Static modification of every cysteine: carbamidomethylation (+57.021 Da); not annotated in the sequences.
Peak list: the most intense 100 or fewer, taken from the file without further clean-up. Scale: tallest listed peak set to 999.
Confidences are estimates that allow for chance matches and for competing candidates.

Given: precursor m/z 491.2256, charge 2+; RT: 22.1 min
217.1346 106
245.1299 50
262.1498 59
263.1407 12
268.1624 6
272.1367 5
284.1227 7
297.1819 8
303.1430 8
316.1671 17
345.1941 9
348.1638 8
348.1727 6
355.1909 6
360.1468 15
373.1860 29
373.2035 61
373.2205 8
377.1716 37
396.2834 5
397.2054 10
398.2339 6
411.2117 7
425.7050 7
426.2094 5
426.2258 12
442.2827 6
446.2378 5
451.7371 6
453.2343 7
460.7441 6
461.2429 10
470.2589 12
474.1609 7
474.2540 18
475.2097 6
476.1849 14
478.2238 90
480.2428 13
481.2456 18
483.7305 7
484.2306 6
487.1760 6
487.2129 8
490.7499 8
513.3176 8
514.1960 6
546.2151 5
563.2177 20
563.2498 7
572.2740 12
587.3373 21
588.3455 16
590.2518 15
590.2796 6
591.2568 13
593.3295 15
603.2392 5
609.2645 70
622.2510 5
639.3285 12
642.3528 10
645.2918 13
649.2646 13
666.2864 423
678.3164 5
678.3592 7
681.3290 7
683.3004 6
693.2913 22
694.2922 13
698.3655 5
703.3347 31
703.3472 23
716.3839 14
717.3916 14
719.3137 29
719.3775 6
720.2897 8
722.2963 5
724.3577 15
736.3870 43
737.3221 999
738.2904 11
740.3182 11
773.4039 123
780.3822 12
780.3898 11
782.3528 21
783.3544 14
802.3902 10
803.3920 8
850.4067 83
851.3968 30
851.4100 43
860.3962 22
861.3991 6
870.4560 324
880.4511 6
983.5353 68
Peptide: MLAGMTDSR (high)
PTMs: none | Theoretical neutral mass: 980.4419 Da | Mass error: -5.4 ppm | Explained intensity: 59% | Cleavages seen: 7 of 8 | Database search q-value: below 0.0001 | Observed mass: 980.437 Da | Residues the ladder does not order: S8-R9
Annotation: 262.1498 (y(2)), 377.1716 (y(3)), 478.2238 (y(4)), 609.2645 (y(5)), 666.2864 (y(6)), 737.3221 (y(7)), 850.4067 (y(8)), 425.7050 (y(8)^2), 245.1299 (b(2)), 316.1671 (b(3)), 373.1860 (b(4)), 360.1468 (y(3)-NH3), 649.2646 (y(6)-NH3), 719.3137 (y(7)-H2O), 217.1346 (a(2)), 345.1941 (a(4)), 426.2094 (y(8)^2 M+1), 851.4100 (y(8) M+1)

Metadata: The specimen is from Caulobacter vibrioides NA1000. Caulobacter vibrioides strains with mutated or truncated PcoB (outer membrane copper transporter) and PcoA were compared by proteomics of periplasmic/outer membrane fractions. The study asks how the PcoB N-terminal domain affects PcoA and PcoB abundance and stability. Recorded for this sample: strain: NA1000; medium: PYE. Protease: trypsin. Instrument: timsTOF Pro.